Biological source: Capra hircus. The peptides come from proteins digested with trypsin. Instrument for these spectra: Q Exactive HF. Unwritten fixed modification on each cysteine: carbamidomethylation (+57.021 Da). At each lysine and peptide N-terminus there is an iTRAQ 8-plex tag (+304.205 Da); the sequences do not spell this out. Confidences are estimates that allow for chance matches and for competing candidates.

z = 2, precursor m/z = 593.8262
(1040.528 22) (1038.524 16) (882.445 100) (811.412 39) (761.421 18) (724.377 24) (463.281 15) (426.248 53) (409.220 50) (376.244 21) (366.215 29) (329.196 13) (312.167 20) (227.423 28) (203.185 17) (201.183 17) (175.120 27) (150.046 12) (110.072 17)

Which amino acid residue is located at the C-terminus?
That is arginine (R).

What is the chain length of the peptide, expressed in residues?
Residue count: 9.

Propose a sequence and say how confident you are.
ASPSNPPGR - 0.99

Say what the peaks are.
426.248 [y4]; 409.220 [y4-NH3]; 811.412 [y8]; 175.120 [y1]; 724.377 [y7]; 312.167 [y3-NH3]; 761.421 [b5]; 463.281 [b2]; 329.196 [y3]